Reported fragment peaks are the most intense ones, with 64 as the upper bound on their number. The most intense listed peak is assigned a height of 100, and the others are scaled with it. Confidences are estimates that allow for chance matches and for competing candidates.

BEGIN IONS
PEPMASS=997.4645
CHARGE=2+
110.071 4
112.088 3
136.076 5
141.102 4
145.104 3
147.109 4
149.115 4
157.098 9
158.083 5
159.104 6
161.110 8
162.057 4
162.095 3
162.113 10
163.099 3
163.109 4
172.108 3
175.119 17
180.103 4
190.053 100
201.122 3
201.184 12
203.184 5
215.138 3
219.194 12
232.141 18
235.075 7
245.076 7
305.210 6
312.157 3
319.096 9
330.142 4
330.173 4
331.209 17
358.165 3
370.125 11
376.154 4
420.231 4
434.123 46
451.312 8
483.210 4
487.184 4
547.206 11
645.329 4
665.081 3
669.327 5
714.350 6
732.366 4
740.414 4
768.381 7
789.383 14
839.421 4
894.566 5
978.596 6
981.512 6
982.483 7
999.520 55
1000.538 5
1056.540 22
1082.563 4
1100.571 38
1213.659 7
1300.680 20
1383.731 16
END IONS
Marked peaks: {"R-NH3 immonium": 112.09, "int VG": 157.10, "a1": 162.06, "y1": 175.12, "b1": 190.05, "int SI": 201.12, "int IT": 215.14, "y2": 232.14, "int M(ox)S": 235.08, "int ED": 245.08, "b2": 319.10, "int GSGQ": 330.14, "y3": 331.21, "b3-CH4SO": 370.13, "int DIM(ox)": 376.15, "b3": 434.12, "b4-CH4SO": 483.21, "b4": 547.21, "y6": 645.33, "y7-H2O": 714.35, "y7": 732.37, "y8": 789.38, "y10-H2O": 981.51, "y10-NH3": 982.48, "y10": 999.52, "y11-H2O": 1082.56, "y11": 1100.57, "y12": 1213.66, "y13": 1300.68, "y14-CH4SO": 1383.73}
Match: (ac)-M(ox)EDIM(ox)SITPLGSGQEVGR
Confidence: 0.99
Molecular formula: C81H136N22O32S2 | Calculated mass: 1992.9132 Da | Precursor mass error: +0.6 ppm | Cleavages seen: 14 of 17 | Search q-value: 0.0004 | Source protein: Cleavage and polyadenylation specificity factor (PTTT1_LOCUS24931, A0A8J9SWW0) | Protein positions: 1-18 | Species: Phaeodactylum tricornutum | Neutral mass: 1992.914 Da

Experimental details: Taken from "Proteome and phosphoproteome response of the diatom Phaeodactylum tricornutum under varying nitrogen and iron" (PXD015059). This sample is of Phaeodactylum tricornutum origin. Recorded for this sample: material: cells. The sample was digested using trypsin. Spectra were acquired on LTQ Orbitrap Velos.